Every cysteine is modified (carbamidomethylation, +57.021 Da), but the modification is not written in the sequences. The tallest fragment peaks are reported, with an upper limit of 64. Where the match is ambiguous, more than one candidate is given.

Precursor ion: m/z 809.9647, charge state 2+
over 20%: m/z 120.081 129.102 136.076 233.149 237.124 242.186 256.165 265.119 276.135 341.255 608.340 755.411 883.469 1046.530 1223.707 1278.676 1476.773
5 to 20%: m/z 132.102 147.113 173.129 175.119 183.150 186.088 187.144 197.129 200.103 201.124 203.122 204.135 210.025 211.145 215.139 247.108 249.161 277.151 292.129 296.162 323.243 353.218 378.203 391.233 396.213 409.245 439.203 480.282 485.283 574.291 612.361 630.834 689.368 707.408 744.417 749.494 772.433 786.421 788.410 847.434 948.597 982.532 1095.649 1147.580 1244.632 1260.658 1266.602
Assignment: LKVPPTIAQFQYTL
Est. probability: 99%
Modified residues: none | Formula: C78H123N17O20 | Error: +1.1 ppm | Backbone bonds with an ion: 8 of 13 | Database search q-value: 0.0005 | Specificity: one end was not made by the enzyme
Ion assignments: 132.10 -> y1 +L; 233.15 -> y2 +T; 396.21 -> y3 +Y; 1278.68 -> y11; 242.19 -> b2 +LK; 341.26 -> b3 +V; 749.49 -> b7; 948.60 -> b9 +AQ; 1095.65 -> b10 +F; 1223.71 -> b11 +Q; 612.36 -> b11(2+); 744.42 -> b13(2+) +YT; 215.14 -> y2-H2O; 378.20 -> y3-H2O; 1260.66 -> y11-H2O; 323.24 -> b3-H2O; 296.16 -> int. PPT; 409.25 -> int. PPTI; 480.28 -> int. PPTIA; 608.34 -> int. PPTIAQ; 120.08 -> imm. F; 136.08 -> imm. Y

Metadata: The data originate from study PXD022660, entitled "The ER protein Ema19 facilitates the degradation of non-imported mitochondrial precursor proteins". The study's record names Chlamydomonas reinhardtii and Saccharomyces cerevisiae. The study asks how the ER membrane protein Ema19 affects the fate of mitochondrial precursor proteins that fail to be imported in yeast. Sample conditions: material: cell lysate; medium: full medium with 2% glucose; extract: GFP-Trap co-immunoprecipitation, on-bead tryptic digest. Protease for the digest: trypsin. What were the spectra measured on? Q Exactive HF. These are deconvoluted peaks, so an ion of higher charge, the precursor included, can appear at its 1+ m/z.